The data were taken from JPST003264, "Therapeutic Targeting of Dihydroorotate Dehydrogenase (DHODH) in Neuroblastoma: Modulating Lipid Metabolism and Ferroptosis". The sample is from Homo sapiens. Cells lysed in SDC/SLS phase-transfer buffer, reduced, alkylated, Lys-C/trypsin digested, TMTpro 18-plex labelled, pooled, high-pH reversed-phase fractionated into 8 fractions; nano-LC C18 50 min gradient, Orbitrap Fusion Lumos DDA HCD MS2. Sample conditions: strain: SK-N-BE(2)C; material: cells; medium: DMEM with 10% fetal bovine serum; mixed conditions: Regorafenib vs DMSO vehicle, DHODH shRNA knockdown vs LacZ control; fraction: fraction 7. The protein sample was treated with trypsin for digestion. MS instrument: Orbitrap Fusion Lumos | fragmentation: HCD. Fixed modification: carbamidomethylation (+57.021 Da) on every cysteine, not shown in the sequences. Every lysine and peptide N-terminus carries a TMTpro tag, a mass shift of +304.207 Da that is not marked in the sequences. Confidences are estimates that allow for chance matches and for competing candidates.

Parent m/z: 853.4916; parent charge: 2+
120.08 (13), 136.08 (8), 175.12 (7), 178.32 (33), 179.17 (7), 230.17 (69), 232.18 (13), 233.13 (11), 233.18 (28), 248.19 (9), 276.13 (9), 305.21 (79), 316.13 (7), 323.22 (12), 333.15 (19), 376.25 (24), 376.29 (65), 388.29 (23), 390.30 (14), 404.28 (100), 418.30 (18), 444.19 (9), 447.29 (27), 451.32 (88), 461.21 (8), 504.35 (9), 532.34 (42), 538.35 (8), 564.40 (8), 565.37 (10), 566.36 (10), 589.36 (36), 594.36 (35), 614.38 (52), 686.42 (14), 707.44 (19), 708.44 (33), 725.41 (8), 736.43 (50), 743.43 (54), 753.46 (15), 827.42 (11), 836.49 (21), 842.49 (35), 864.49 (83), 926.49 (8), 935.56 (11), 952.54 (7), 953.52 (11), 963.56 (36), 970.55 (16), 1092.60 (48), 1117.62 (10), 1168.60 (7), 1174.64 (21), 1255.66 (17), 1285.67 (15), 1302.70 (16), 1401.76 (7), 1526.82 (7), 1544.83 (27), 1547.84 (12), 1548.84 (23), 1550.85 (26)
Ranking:
- VQGFQVEYK (0.99)
Share of listed intensity explained: 65%
Bond coverage: 8 of 8
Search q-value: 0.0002
Organism: Homo sapiens
Precursor neutral mass: 1704.969 Da
Order not fixed by the main ion series: none
Ion assignments: 451.32 is y1, 614.38 is y2, 743.43 is y3, 842.49 is y4, 970.55 is y5, 1117.62 is y6, 1174.64 is y7, 1302.70 is y8, 404.28 is b1, 532.34 is b2, 589.36 is b3, 736.43 is b4, 864.49 is b5, 963.56 is b6, 1092.60 is b7, 1255.66 is b8, 725.41 is y3-H2O, 952.54 is y5-H2O, 953.52 is y5-NH3, 1285.67 is y8-NH3, 376.29 is a1, 504.35 is a2, 708.44 is a4, 836.49 is a5, 935.56 is a6, 276.13 is int(FQ), 333.15 is int(QGF), 461.21 is int(QGFQ), 120.08 is imm F, 136.08 is imm Y, 305.21 is whole tag